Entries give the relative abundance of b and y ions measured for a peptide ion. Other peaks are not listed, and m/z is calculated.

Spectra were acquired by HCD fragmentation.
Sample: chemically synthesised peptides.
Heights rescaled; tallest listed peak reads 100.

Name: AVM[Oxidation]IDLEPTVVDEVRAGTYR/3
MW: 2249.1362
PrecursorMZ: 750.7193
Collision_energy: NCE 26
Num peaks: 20
171.113 11 b2+
175.119 1 y1+
318.148 53 b3+
338.182 1 y2+
431.232 6 b4+
476.254 3 y8++
546.259 11 b5+
583.302 2 y10++
659.343 5 b6+
683.360 1 y12++
723.390 3 y6+
731.886 93 y13++
788.386 6 b7+
796.407 45 y14++
822.458 1 y7+
852.949 51 y15++
910.463 100 y16++
951.501 2 y8+
967.005 75 y17++
1040.523 15 y18++

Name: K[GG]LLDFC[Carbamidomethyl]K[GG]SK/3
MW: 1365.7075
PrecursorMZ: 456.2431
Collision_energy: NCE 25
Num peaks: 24
147.113 10 y1+
234.145 55 y2+
238.645 2 y3++
292.674 5 b4++
318.660 14 y4++
356.229 52 b2+
366.208 4 b5++
392.195 36 y5++
446.223 1 b6++
449.708 8 y6++
469.313 27 b3+
476.283 100 y3+
506.250 14 y7++
562.792 3 y8++
567.292 5 b7++
584.340 82 b4+
610.808 2 b8++
636.313 81 y4+
731.409 40 b5+
783.382 30 y5+
891.439 7 b6+
898.409 36 y6+
1011.493 6 y7+
1124.577 1 y8+

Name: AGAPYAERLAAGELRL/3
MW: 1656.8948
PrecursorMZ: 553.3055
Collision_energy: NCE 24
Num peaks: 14
129.066 16 b2+
132.102 6 y1+
200.103 22 b3+
401.287 6 y3+
465.246 3 b9++
500.764 6 b10++
564.330 6 y10++
587.351 6 y5+
599.849 25 y11++
658.388 6 y6+
681.380 25 y12++
729.907 100 y13++
765.425 6 y14++
793.936 12 y15++

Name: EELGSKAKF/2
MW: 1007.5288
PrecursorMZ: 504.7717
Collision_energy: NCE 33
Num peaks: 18
166.086 51 y1+
259.092 73 b2+
290.676 2 y5++
294.181 21 y2+
319.187 12 y6++
365.218 16 y3+
372.177 3 b3+
375.729 40 y7++
422.232 15 b8++
440.250 5 y8++
493.313 15 y4+
580.345 19 y5+
637.367 100 y6+
644.325 2 b6+
715.362 7 b7+
750.451 73 y7+
843.457 14 b8+
879.493 7 y8+

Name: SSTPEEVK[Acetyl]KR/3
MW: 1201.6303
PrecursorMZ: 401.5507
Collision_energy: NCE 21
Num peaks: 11
175.071 9 b2+
286.698 1 y4++
351.219 1 y5++
415.740 5 y6++
464.267 100 y7++
473.319 1 y3+
514.790 59 y8++
558.306 12 y9++
572.388 1 y4+
701.430 3 y5+
830.473 1 y6+

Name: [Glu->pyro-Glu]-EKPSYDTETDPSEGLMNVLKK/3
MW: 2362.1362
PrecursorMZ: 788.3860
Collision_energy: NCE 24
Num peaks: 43
147.113 9 y1+
169.097 4 b3++
240.134 34 b2+
275.208 6 y2+
337.187 3 b3+
366.725 1 y6++
388.292 4 y3+
423.267 2 y7++
424.219 4 b4+
451.778 9 y8++
487.360 1 y4+
516.299 5 y9++
559.816 2 y10++
574.741 2 b10++
587.282 9 b5+
601.403 6 y5+
608.342 100 y11++
623.267 3 b11++
665.855 8 y12++
666.783 1 b12++
702.309 10 b6+
716.379 7 y13++
732.444 14 y6+
759.815 3 b14++
780.901 3 y14++
803.357 6 b7+
816.357 2 b15++
831.424 10 y15++
845.528 4 y7+
888.938 10 y16++
902.549 23 y8+
932.400 7 b8+
970.469 5 y17++
988.433 5 b18++
1013.986 4 y18++
1031.592 8 y9+
1033.447 4 b9+
1062.512 30 y19++
1118.624 5 y10+
1148.474 45 b10+
1215.677 10 y11+
1332.559 2 b12+
1518.623 3 b14+

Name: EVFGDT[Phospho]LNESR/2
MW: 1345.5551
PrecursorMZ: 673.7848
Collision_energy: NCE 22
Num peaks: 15
175.119 2 y1+
229.118 18 b2+
262.151 8 y2+
376.187 4 b3+
391.194 6 y3+
486.195 6 y8++
505.237 14 y4+
548.235 2 b5+
559.729 100 y9++
609.264 5 y10++
618.321 6 y5+
799.335 6 y6+
914.362 6 y7+
971.383 28 y8+
1118.451 25 y9+